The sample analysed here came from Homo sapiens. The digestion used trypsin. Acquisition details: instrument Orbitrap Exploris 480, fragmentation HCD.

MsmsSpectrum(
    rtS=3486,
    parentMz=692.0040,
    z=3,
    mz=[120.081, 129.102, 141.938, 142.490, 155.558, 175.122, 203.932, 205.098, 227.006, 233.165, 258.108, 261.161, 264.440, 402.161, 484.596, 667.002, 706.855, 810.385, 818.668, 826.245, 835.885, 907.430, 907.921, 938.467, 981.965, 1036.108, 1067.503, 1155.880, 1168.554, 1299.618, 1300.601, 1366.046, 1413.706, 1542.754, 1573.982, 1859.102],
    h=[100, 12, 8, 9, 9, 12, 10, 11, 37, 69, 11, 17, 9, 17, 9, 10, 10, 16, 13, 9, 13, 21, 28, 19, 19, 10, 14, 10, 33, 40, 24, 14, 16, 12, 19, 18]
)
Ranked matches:
1. LFGSQEIMTEKDMELFR	99%
Mods: none
Precursor error: -0.4 ppm
Share of listed intensity explained: 55%
Backbone bonds with an ion: 8 of 16
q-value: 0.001
Protein: Histone acetyltransferase KAT6A (KAT6A, Q92794)
Ion assignments:
175.122  y1
810.385  y6
938.467  y7
1067.503  y8
1168.554  y9
1299.618  y10
706.855  y11++
907.430  y15++
261.161  b2
233.165  a2
205.098  int(FG)
258.108  int(QE)
402.161  int(GSQE)
120.081  immonium F